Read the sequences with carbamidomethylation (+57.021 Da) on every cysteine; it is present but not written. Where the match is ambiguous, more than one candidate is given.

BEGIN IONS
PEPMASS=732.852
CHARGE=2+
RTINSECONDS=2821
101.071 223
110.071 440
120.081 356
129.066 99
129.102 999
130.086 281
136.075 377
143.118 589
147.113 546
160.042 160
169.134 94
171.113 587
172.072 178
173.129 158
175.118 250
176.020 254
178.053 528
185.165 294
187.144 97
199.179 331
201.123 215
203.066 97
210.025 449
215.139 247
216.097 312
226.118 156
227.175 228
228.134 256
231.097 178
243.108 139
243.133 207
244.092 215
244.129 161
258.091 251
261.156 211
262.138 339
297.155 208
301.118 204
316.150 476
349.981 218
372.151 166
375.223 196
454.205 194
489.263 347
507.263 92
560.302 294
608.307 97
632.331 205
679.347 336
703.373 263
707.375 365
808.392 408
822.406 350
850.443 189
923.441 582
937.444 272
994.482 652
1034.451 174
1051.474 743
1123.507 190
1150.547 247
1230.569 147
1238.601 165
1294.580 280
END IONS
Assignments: immonium F = 120.081, y1-H2O = 129.102, y1-NH3 = 130.086, a2 = 143.118, y1 = 147.113, b2 = 171.113, b3 = 228.134, internal AGN = 243.108, y2-H2O = 244.129, y2 = 262.138, internal AGNT[Formyl] = 372.151, y3 = 375.223, y4 = 489.263, y5 = 560.302, y6 = 707.375, y7 = 822.406, y8 = 923.441, y9 = 994.482, y10 = 1123.507, y12 = 1294.580
Candidate: VAGNT[Formyl]ATDFANIDK
How sure: 90%
Mods: formylation on T5
Formula: C62H97N17O24
Calculated mass: 1463.6892 Da
Observed mass: 1463.689 Da
Order not fixed by the main ion series: V1-A2

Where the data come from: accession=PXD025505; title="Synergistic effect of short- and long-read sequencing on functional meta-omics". The sample: organism: human gut metagenome; material: feces; clinical group: healthy; extract: protein fraction from sequential DNA/RNA/protein extraction, in-gel tryptic digest. Digestion enzyme: trypsin. Data were collected on Q Exactive HF.